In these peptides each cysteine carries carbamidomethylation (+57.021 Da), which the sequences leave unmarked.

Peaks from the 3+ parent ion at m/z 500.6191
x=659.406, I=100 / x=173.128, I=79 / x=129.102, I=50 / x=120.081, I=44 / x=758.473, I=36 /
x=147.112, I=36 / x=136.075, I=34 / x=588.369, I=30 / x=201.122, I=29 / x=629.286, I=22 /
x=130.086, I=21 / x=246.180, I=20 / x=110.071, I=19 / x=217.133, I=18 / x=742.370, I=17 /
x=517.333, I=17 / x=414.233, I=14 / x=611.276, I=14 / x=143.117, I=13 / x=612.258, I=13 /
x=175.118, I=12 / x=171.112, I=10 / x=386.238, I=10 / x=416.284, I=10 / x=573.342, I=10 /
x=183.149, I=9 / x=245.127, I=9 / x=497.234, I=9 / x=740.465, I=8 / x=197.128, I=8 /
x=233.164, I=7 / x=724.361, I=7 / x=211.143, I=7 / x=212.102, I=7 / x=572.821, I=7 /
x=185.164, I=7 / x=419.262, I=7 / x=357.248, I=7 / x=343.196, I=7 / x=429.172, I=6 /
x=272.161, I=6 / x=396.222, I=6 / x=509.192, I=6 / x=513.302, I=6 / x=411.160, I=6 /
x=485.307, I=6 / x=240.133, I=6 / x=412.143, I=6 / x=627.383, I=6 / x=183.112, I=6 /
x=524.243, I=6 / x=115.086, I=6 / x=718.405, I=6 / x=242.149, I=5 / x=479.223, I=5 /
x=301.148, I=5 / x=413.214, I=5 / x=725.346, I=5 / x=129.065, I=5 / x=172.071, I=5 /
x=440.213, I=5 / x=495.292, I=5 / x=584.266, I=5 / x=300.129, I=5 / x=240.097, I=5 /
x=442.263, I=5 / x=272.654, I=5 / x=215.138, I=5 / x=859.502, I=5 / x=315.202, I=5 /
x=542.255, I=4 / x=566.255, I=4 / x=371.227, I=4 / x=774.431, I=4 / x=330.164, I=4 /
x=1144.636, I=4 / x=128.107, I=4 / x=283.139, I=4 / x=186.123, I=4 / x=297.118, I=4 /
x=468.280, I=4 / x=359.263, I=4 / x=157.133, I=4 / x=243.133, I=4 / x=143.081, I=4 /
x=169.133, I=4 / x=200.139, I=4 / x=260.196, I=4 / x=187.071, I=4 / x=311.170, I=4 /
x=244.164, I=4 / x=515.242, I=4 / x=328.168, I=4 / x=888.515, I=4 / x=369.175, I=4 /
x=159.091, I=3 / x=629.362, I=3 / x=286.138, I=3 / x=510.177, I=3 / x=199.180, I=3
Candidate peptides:
1) TVEGAGNIVAATGLVK - 99%
Modified residues: none
Theoretical neutral mass: 1498.8355 Da
Share of listed intensity explained: 60%
Bond coverage: 12 of 15
Protein: Alpha-synuclein-like (LOC115593266, A0A671VE22)
Measured neutral mass: 1498.835 Da
Order not shown by the fragments: T1-V2, G4-G6
Fragment assignments: 659.406 is y7, 173.128 is a2, 129.102 is y1-H2O, 758.473 is y8, 147.112 is y1, 588.369 is y6, 201.122 is b2, 629.286 is b7, 130.086 is y1-NH3, 246.180 is y2, 742.370 is b8, 517.333 is y5, 611.276 is b7-H2O, 143.117 is internal-VA-CO, 612.258 is b7-NH3, 171.112 is internal-VA, 416.284 is y4, 497.234 is b6-H2O, 740.465 is y8-H2O, 724.361 is b8-H2O, 343.196 is internal-VAAT, 272.161 is internal-TGL, 513.302 is y11-NH3^2, 183.112 is b2-H2O, 115.086 is internal-AA-CO, 242.149 is internal-VAA, 301.148 is internal-AATG, 725.346 is b8-NH3, 129.065 is internal-GA, 172.071 is internal-GN, 440.213 is b5-H2O, 300.129 is internal-GAGN, 371.227 is y8-NH3^2, 330.164 is b3, 359.263 is y3, 143.081 is internal-AA, 187.071 is internal-EG, 515.242 is b6, 369.175 is b4-H2O, 286.138 is internal-VEG

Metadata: The origin of the sample is Sparus aurata. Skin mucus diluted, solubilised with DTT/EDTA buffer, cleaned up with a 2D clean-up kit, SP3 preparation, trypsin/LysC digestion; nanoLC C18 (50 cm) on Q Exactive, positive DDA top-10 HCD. Conditions of this sample: material: skin mucus; treatment: hypoxia. Digested with trypsin. Analysis was carried out on Q Exactive.